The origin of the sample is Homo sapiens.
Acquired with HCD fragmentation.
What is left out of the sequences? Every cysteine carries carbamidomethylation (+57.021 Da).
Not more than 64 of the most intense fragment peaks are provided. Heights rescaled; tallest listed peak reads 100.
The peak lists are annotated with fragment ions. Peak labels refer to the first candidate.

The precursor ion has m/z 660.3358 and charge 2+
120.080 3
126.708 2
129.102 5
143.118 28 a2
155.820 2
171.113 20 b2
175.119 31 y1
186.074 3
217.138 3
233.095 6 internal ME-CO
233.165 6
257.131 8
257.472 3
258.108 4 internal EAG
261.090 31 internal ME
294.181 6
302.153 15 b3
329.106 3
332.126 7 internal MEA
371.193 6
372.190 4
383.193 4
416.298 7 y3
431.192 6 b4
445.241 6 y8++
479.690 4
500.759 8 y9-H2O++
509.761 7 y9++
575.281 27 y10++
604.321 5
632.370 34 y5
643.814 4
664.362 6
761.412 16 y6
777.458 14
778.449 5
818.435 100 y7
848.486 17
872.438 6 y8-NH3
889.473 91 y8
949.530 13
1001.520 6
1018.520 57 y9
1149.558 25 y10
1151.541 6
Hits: {"GLMEAGESELKR": "99%"}
PTMs: none | Chemical formula: C54H94N16O20S | Theoretical neutral mass: 1318.6551 Da | Precursor mass error: +1.5 ppm | Share of listed intensity explained: 80% | Backbone bonds with an ion: 8 of 11 | Source protein: T-cell surface glycoprotein CD1e, membrane-associated (CD1E, P15812) | Residues: 196-207 | Residues whose order the peaks leave open: G1-L2, S8-E9, L10-K11